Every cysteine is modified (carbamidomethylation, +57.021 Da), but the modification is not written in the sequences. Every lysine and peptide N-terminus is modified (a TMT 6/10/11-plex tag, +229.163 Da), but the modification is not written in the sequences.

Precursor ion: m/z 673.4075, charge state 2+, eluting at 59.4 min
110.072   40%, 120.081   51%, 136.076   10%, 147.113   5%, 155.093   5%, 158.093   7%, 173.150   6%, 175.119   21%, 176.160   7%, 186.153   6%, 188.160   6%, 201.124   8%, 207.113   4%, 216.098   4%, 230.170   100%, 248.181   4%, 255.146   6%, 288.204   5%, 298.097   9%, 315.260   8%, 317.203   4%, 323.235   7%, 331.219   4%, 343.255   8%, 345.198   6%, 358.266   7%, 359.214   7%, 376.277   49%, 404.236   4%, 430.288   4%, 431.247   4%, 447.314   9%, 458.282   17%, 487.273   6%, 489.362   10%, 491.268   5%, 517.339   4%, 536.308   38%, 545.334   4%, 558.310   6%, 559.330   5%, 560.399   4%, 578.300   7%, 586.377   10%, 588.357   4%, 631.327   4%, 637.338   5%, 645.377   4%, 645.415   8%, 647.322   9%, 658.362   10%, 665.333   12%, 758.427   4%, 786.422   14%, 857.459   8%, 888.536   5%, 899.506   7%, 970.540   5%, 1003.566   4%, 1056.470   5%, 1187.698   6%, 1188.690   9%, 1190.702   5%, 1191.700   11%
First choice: LDAEQIAK
Conf.: very high
Other candidates: none found
Precursor error: -1.0 ppm; Bond coverage: 6 of 7; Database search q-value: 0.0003; Observed mass: 1344.800 Da; Residues the ladder does not order: A3-E4
Assignments:
110.072   40% ?, 120.081   51% ?, 136.076   10% ?, 147.113   5% ?, 155.093   5% ?, 158.093   7% ?, 173.150   6% ?, 175.119   21% ?, 176.160   7% ?, 186.153   6% ?, 188.160   6% ?, 201.124   8% ?, 207.113   4% ?, 216.098   4% ?, 230.170   100% cleaved tag, 248.181   4% ?, 255.146   6% ?, 288.204   5% ?, 298.097   9% ?, 315.260   8% a1, 317.203   4% ?, 323.235   7% ?, 331.219   4% ?, 343.255   8% b1, 345.198   6% ?, 358.266   7% y1-H2O, 359.214   7% ?, 376.277   49% y1, 404.236   4% ?, 430.288   4% a2, 431.247   4% ?, 447.314   9% y2, 458.282   17% b2, 487.273   6% ?, 489.362   10% ?, 491.268   5% ?, 517.339   4% ?, 536.308   38% ?, 545.334   4% ?, 558.310   6% ?, 559.330   5% ?, 560.399   4% y3, 578.300   7% ?, 586.377   10% ?, 588.357   4% ?, 631.327   4% ?, 637.338   5% ?, 645.377   4% ?, 645.415   8% ?, 647.322   9% ?, 658.362   10% b4, 665.333   12% ?, 758.427   4% a5, 786.422   14% b5, 857.459   8% ?, 888.536   5% y6, 899.506   7% b6, 970.540   5% b7, 1003.566   4% y7, 1056.470   5% ?, 1187.698   6% ?, 1188.690   9% ?, 1190.702   5% ?, 1191.700   11% ?

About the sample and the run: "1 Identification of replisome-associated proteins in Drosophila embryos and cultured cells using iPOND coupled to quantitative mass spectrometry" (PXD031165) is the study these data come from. The sample comes from Drosophila melanogaster. Sample details: extract: iPOND streptavidin pull-down of EdU-labelled nascent chromatin; multiplexed conditions: EdU pulse and thymidine chase replicates. Proteins were cut into peptides with trypsin. Note that fragmentation was by HCD.